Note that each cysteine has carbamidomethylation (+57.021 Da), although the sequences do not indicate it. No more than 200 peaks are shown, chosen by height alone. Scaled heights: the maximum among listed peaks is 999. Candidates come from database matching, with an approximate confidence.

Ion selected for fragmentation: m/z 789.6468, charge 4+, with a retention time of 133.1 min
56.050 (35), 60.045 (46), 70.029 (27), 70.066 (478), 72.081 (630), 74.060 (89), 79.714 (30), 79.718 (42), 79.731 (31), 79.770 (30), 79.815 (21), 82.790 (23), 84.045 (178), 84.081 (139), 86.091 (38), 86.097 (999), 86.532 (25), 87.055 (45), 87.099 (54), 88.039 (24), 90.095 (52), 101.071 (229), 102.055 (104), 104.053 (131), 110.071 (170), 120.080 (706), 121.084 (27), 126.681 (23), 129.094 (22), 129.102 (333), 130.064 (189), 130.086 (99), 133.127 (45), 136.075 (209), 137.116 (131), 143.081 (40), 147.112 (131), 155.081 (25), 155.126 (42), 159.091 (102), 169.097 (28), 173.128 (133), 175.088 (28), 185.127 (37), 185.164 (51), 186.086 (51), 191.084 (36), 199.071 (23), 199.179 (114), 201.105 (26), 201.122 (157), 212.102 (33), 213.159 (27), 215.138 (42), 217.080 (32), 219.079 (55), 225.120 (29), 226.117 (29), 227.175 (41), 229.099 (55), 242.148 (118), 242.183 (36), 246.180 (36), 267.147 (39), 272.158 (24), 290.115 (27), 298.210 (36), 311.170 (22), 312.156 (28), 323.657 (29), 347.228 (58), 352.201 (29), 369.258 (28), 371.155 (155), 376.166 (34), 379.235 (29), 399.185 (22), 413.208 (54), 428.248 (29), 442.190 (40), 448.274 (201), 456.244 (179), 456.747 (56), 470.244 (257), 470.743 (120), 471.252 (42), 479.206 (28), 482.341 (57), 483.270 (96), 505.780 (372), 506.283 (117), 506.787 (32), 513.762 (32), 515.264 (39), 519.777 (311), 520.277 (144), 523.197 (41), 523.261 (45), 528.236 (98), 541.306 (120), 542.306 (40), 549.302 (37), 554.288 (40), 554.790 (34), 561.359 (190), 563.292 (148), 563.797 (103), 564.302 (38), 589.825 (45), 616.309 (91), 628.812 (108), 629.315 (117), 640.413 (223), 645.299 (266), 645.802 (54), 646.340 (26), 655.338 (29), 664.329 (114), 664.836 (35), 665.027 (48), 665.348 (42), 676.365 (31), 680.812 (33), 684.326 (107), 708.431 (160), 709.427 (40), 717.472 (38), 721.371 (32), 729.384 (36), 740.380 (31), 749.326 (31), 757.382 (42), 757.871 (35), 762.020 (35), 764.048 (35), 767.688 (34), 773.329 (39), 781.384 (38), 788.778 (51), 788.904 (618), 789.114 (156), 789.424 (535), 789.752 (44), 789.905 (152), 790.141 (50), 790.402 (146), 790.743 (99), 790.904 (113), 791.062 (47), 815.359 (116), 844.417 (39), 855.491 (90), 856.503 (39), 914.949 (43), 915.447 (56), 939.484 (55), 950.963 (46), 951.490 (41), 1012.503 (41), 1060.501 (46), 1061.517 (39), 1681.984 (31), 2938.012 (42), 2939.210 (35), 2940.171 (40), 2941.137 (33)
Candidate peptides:
  LKHYGPGWVSMANAGKDTN[Deamidated]GSQFFITTVK (0.75)
  LKHYGPGWVSMAN[Deamidated]AGKDTNGSQFFITTVK (0.10)
  LKHYGPGWVSMANAGKDTNGSQ[Deamidated]FFITTVK (0.05)
Protein match: Peptidyl-prolyl cis-trans isomerase B (PPIB, P23284)
Protein positions: 130-158
Peak assignments for the first candidate:
S immonium 60.045
P immonium 70.066
V immonium 72.081
y1²⁺ 74.060
Q-NH3 immonium 84.045
K-NH3 immonium 84.081
L/I immonium 86.097
N immonium 87.055
L/I immonium M+1 87.099
D immonium 88.039
Q immonium 101.071
M immonium 104.053
H immonium 110.071
F immonium 120.080
F immonium M+1 121.084
y1-H2O 129.102
y1-NH3 130.086
Y immonium 136.075
y1 147.112
internal GP 155.081
W immonium 159.091
internal TV-CO 173.128
internal AN 186.086
internal SM-CO 191.084
internal DT-H2O 199.071
internal TV 201.122
internal GPG 212.102
internal IT 215.138
internal DT 217.080
internal SM 219.079
b2 242.183
y2 246.180
internal SMA 290.115
y3 347.228
y7²⁺ 428.248
y4 448.274
b8²⁺ 470.244
b8²⁺ M+1 470.743
y8-H2O²⁺ 483.270
b9²⁺ 519.777
b9²⁺ M+1 520.277
b10-H2O²⁺ 554.288
b10-H2O²⁺ M+1 554.790
y5 561.359
b10²⁺ 563.292
b10²⁺ M+1 563.797
b10²⁺ M+2 564.302
b11²⁺ 628.812
b11²⁺ M+1 629.315
b12²⁺ 664.329
b12²⁺ M+1 664.836
y6 708.431
b22³⁺ 767.688
y7 855.491
y17²⁺ 914.949
y17²⁺ M+1 915.447
b8 939.484

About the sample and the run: Taxonomy: Homo sapiens. Sample conditions: strain: U2OS; material: cells; method: SILAC labelling, Q Exactive. Cleaved with trypsin. These are HCD spectra.